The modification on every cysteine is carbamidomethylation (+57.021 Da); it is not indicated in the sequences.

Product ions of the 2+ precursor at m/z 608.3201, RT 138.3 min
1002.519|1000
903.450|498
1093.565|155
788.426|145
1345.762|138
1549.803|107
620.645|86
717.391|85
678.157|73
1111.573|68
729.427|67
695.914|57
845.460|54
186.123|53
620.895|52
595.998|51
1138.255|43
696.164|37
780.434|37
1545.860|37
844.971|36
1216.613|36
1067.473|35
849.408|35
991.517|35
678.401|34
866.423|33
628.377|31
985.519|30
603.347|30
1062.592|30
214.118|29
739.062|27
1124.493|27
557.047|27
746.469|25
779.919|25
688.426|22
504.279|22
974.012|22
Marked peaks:
mz,ion
504.279,y(4)
603.347,y(5) +V
717.391,y(6) +N
788.426,y(7) +A
903.450,y(8) +D
1002.519,y(9) +V
214.118,b(2) +NV
186.123,a(2)
Interpretation: NVVDANVEISR
How sure: 0.99
PTMs: none
Theoretical neutral mass: 1214.6255 Da
Mass error: +0.1 ppm
Bonds covered: 6 of 10

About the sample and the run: This one is from Physcomitrium patens. The proteins underwent trypsin digestion. Spectrometer: LTQ Orbitrap Velos.